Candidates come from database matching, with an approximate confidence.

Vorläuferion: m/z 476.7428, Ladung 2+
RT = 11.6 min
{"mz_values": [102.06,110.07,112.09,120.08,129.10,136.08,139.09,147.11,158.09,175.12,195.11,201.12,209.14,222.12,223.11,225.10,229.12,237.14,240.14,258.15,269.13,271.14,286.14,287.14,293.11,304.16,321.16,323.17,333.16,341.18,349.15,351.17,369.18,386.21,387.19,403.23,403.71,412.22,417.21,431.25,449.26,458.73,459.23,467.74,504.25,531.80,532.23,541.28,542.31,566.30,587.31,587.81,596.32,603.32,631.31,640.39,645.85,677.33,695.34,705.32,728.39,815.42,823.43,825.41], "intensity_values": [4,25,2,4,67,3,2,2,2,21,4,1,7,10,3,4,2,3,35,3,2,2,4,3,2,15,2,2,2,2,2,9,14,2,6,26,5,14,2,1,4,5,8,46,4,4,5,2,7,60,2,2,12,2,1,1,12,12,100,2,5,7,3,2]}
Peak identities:
mz,ion
175.12,y1
304.16,y2
403.23,y3
566.30,y4
695.34,y5
823.43,y6
412.22,y6++
258.15,b2
387.19,b3
158.09,y1-NH3
287.14,y2-NH3
386.21,y3-NH3
677.33,y5-H2O
403.71,y6-NH3++
240.14,b2-H2O
369.18,b3-H2O
631.31,b5-H2O
102.06,a1
467.74,precursor-H2O++
201.12,int(VE-CO)
229.12,int(VE)
293.11,int(EY)
112.09,imm R-NH3
136.08,imm Y
Peptide matches:
  EKEYVER (99%)
Theoretical neutral mass: 951.4662 Da | Precursor mass error: +5.1 ppm | Bond coverage: 6 of 6 | Protein match: Pyruvate:ferredoxin oxidoreductase (poR, Q726T1) | Position in protein: 1154-1160 | Stretches of unproven order: none

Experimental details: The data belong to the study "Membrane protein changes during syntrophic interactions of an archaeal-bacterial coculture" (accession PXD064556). Organisms in this study: Nitratidesulfovibrio vulgaris str. Hildenborough and Methanococcus maripaludis S2. Experimental condition: material: whole cells; medium: CCMA medium, anaerobic, 37 °C; time: stationary phase. The proteins had been digested by trypsin. Instrument and fragmentation method: Orbitrap Exploris 480, HCD.